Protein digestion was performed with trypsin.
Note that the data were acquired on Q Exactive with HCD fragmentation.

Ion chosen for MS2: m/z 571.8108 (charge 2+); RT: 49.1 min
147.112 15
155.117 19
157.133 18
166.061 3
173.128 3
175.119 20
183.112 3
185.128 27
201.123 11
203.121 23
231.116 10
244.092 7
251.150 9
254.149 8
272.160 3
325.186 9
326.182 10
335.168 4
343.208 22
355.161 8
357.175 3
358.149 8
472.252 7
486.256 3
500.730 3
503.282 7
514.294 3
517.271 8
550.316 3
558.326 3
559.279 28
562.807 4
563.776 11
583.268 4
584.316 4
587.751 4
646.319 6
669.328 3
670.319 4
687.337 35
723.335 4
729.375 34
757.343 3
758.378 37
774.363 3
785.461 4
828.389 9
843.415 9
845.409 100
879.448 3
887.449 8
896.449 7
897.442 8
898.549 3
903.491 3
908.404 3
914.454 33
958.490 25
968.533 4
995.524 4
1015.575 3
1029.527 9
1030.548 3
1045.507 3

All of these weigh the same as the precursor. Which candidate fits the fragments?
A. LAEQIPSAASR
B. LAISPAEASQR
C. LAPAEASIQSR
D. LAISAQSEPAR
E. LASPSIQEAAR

The answer is D. Matching b and y ions: 4 for A, 6 for B, 4 for C, 10 for D and 5 for E.

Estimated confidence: 0.99
Peak assignments: y8 845.409, y7 758.378, y6 687.337, y5 559.279, b2 185.128, y9 958.490, y3 343.208, y1 175.119, a2 157.133, int. IS 201.123, y3-NH3 326.182, y10 1029.527, y8-NH3 828.389, int. AIS-H2O 254.149, y4 472.252, y6-NH3 670.319, y6-H2O++ 335.168, p-H2O++ 562.807, int. IS-CO 173.128, int. IS-H2O 183.112, int. AIS 272.160, b9-H2O 879.448, y6-H2O 669.328